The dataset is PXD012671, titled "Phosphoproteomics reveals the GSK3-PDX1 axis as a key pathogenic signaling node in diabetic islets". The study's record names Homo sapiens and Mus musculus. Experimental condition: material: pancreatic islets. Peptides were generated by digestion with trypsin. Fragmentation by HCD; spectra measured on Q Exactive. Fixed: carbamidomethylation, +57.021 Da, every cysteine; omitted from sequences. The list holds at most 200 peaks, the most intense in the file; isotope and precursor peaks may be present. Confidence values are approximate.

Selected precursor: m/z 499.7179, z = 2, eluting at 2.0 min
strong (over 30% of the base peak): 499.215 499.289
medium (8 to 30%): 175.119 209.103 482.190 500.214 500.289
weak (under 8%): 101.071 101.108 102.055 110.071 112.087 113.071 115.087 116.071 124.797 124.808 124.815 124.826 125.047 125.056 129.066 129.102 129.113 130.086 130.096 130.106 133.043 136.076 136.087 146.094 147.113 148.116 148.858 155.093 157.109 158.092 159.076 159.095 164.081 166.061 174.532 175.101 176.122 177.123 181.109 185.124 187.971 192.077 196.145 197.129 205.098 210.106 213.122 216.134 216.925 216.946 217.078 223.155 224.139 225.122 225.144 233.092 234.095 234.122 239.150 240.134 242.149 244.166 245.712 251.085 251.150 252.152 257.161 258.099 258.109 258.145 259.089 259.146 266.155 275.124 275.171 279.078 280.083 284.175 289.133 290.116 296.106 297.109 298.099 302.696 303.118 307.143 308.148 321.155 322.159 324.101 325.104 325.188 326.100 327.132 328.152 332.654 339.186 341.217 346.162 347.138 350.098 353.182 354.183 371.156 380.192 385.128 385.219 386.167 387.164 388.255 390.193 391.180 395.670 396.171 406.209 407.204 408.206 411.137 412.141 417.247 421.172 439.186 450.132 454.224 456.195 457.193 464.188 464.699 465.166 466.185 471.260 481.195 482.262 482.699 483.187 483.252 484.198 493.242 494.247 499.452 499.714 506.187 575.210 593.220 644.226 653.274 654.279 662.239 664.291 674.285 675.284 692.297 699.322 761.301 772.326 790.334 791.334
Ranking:
1. AHHCSVCK (confidence 0.99)
Elemental formula: C39H63N15O12S2 | Precursor mass error: -1.0 ppm | Intensity explained: 17% | Bonds covered: 6 of 7 | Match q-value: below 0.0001 | Neutral mass: 997.421 Da | Order not shown by the fragments: A1-H2
Fragment matches:
147.113 y1
307.143 y2
406.209 y3
493.242 y4
653.274 y5
790.334 y6
395.670 y6^2
209.103 b2
346.162 b3
506.187 b4
593.220 b5
692.297 b6
129.102 y1-H2O
130.086 y1-NH3
289.133 y2-H2O
290.116 y2-NH3
772.326 y6-H2O
328.152 b3-H2O
575.210 b5-H2O
674.285 b6-H2O
181.109 a2
347.138 internal CSV
385.128 internal HCS
484.198 internal HCSV
101.108 imm. K
110.071 imm. H
133.043 imm. C(cam)
148.116 y1 M+1
210.106 b2 M+1
308.148 y2 M+1
396.171 y6^2 M+1
494.247 y4 M+1
654.279 y5 M+1
675.284 b6-H2O M+1
791.334 y6 M+1